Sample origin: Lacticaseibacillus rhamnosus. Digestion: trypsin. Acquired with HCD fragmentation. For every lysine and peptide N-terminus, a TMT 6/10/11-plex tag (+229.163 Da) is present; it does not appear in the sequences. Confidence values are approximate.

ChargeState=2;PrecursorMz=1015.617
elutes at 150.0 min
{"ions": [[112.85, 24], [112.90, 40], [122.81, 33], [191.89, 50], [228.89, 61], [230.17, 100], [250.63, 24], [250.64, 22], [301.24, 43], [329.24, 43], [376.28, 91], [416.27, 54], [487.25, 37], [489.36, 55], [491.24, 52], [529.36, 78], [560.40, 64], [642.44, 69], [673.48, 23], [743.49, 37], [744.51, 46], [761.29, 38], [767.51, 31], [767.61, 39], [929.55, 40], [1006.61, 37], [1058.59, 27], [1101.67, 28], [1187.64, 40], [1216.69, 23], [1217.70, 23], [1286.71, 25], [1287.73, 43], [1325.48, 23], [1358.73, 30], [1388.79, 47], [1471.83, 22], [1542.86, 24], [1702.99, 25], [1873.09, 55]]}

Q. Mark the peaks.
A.
376.28 → y1 +K
489.36 → y2 +L
560.40 → y3 +A
673.48 → y4 +L
1101.67 → y8
1216.69 → y9 +D
1287.73 → y10 +A
1388.79 → y11 +T
329.24 → b1 +V
416.27 → b2 +S
529.36 → b3 +L
642.44 → b4 +L
743.49 → b5 +T
929.55 → b7 +AD
1058.59 → b8 +E
1187.64 → b9 +E
1286.71 → b10 +V
301.24 → a1
1006.61 → prec-H2O++
230.17 → cleaved tag
1217.70 → y9 13C

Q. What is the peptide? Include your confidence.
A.
#1 VSLLTADEEVALALK [high]

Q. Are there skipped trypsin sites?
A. No site was missed.

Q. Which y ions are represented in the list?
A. y1, y2, y3, y4, y8, y9, y10 and y11.